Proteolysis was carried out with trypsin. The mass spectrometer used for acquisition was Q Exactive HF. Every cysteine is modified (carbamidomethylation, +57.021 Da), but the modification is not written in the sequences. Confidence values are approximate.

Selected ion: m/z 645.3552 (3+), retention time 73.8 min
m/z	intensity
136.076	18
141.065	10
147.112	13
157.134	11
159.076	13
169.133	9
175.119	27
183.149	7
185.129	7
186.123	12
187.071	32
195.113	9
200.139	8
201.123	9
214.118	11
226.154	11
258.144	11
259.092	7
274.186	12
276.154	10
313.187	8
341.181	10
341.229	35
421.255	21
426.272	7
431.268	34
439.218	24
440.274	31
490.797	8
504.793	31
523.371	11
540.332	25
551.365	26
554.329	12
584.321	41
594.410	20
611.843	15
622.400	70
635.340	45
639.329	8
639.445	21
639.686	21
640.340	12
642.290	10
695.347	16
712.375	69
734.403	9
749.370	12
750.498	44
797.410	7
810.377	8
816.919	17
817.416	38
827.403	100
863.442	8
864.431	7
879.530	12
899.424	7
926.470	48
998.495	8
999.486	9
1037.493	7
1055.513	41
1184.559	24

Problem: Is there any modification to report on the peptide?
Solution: Modifications to report: none.

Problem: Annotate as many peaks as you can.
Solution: 136.076: immonium Y, 157.134: a2, 175.119: y1, 185.129: b2, 200.139: internal-AK, 258.144: internal-KE, 259.092: internal-EE, 274.186: y2, 341.229: b3, 421.255: y3, 431.268: b8-H2O²⁺, 440.274: b8²⁺, 504.793: b9²⁺, 523.371: a5, 551.365: b5, 554.329: b10²⁺, 584.321: y4, 594.410: a6, 611.843: b11²⁺, 622.400: b6, 639.686: p-NH3³⁺, 695.347: y5-NH3, 712.375: y5, 750.498: b7, 797.410: y13²⁺, 810.377: y6-NH3, 827.403: y6, 879.530: b8, 926.470: y7, 1037.493: y8-H2O, 1055.513: y8, 1184.559: y9

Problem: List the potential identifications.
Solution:
#1 ALRPIAKEEVDQYFVR [confident, 99%]

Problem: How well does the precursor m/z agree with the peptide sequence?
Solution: m/z (calc) = 645.3547; error = +0.8 ppm.

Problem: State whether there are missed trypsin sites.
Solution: 1, located after K7.

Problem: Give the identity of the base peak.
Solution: Peak at m/z 827.403, assigned y6: the last 6 residues (DQYFVR), charge 1+.